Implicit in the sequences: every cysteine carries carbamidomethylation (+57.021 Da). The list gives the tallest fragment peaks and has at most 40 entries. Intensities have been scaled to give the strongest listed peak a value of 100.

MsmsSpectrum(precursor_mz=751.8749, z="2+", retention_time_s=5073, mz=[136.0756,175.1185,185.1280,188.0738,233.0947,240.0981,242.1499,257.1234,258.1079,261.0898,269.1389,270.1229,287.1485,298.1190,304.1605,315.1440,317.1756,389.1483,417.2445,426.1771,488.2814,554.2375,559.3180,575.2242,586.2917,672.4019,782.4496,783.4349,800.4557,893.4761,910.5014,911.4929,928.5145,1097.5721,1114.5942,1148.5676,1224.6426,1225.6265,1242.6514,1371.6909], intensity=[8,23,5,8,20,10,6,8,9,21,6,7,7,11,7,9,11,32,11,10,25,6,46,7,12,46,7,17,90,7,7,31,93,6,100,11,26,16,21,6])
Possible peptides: {"MEQWQQLAALER": "99%"}
Elemental formula: C65H103N19O20S; Calculated monoisotopic mass: 1501.7347 Da; Explained intensity: 88%; Cleavages seen: 11 of 11; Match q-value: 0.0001; From protein: Meiosis-specific nuclear structural protein 1 (g.12365, A0A1B6FJ99)
Peak assignments:
175.12,y1+ +R
304.16,y2+ +E
417.24,y3+ +L
488.28,y4+ +A
559.32,y5+ +A
672.40,y6+ +L
800.46,y7+ +Q
928.51,y8+ +Q
1114.59,y9+ +W
1242.65,y10+ +Q
1371.69,y11+ +E
261.09,b2+ +ME
389.15,b3+ +Q
575.22,b4+ +W
782.45,y7-H2O+
783.43,y7-NH3+
910.50,y8-H2O+
911.49,y8-NH3+
1097.57,y9-NH3+
1224.64,y10-H2O+
1225.63,y10-NH3+
233.09,a2+
185.13,internal LA
240.10,internal EQ-H2O
242.15,internal QL
257.12,internal QQ
258.11,internal EQ
287.15,internal QW-CO
315.14,internal QW

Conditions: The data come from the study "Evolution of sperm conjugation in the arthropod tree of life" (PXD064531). Experimental condition: organism: Cuerna striata; material: spermatostyles (pooled from several males); extract: SDS-PAGE gel slice, in-gel tryptic digest; fraction: gel slice 3. The enzyme used for digestion was trypsin. Instrument used: Orbitrap Fusion Lumos.